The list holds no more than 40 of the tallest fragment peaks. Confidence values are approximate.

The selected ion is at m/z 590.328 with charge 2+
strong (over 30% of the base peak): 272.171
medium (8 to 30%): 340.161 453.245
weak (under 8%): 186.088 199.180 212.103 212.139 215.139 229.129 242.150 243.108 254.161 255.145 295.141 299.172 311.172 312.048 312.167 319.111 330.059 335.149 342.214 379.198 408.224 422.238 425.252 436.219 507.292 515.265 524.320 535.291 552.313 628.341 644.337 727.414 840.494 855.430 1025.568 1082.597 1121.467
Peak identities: 186.088: internal GQ; 212.103: b_3; 242.150: internal QL; 243.108: internal GGQ; 254.161: y_2-H2O; 255.145: y_2-NH3; 272.171: y_2; 299.172: internal GQL; 312.167: a_4; 340.161: b_4; 425.252: a_5; 436.219: b_5-NH3; 453.245: b_5; 524.320: a_6; 535.291: b_6-NH3; 552.313: b_6; 628.341: y_6; 727.414: y_7; 840.494: y_8; 1025.568: y_10; 1082.597: y_11
Shortlist:
- PGGQLVLAGDPR, 0.99
Modifications: none
Share of listed intensity explained: 83%
Backbone bonds with an ion: 7 of 11
From protein: Helicase MOV-10 (MOV10, Q9HCE1)
Location: 671-682
Peptide ends: one end was not made by the enzyme
Order not shown by the fragments: L7-D10, P11-R12

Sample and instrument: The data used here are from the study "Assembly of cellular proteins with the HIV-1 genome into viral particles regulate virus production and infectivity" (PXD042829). Source organism: Homo sapiens. Conditions of this sample: strain: SupT1; material: virion RNA interactome capture eluate (oligo(dT) capture of purified viral particles). Peptides were produced with trypsin as the protease. Measured on Q Exactive. Charge deconvolution was applied to those fragments whose charge was readable.